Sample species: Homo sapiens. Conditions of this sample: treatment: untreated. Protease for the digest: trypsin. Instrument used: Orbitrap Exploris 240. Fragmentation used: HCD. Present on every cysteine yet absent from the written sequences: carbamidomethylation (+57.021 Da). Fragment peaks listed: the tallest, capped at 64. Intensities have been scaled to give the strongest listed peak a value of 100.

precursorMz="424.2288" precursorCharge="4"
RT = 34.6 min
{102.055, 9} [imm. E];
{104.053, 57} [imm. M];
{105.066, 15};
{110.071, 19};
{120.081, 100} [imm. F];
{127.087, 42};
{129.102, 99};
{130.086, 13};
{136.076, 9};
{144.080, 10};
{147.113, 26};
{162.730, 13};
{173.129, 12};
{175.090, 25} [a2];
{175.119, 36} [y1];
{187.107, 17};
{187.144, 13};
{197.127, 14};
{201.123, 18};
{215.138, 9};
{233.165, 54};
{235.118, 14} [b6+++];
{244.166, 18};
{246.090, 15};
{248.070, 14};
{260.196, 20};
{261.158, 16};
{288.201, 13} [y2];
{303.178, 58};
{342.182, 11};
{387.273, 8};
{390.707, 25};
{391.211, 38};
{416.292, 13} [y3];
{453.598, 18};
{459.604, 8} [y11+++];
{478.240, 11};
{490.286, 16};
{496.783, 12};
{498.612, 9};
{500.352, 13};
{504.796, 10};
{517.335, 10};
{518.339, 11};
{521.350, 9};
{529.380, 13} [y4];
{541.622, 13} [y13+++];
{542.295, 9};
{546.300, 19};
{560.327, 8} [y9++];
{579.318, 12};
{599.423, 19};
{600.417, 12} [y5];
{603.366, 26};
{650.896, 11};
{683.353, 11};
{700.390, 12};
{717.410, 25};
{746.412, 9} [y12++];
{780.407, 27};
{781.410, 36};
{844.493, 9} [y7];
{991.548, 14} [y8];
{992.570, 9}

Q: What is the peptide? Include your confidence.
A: AMDEKKFDEALKLR
Confidence in the match: 0.99

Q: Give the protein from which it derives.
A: ATP-dependent 6-phosphofructokinase, muscle type (PFKM, P08237), residues 361 to 374.

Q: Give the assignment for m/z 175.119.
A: At m/z 175.119 the ion is y1, which denotes the last residue (R), charge 1+.

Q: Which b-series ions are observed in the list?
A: b6.